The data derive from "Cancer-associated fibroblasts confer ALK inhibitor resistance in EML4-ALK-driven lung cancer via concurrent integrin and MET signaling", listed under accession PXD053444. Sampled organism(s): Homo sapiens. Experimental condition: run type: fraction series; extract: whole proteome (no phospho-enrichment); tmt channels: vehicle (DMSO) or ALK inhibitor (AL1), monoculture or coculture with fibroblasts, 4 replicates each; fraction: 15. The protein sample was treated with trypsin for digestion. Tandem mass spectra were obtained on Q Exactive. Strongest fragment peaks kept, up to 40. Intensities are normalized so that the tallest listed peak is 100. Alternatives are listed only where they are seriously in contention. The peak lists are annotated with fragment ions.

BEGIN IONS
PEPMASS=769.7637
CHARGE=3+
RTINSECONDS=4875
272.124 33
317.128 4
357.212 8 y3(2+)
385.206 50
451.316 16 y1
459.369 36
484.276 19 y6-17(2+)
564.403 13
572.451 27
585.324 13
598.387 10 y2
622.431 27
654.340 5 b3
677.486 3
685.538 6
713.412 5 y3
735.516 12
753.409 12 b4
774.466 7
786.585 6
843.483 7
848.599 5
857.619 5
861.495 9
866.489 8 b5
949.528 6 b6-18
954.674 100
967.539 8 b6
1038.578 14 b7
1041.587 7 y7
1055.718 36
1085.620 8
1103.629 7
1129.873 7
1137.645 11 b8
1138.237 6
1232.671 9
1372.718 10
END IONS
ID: [TMTpro]-EGYVLTAVEGTIGDFK[TMTpro]
Estimated probability: 99%
PTMs: a TMTpro tag on the N-terminus and a TMTpro tag on K16
Elemental formula: C93[13C]14H169N19[15N]4O32
Calculated monoisotopic mass: 2306.2655 Da
Precursor error: +1.6 ppm
Matched intensity: 22%
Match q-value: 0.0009
Observed mass: 2306.269 Da
Order not fixed by the main ion series: E1-Y3, G10-G13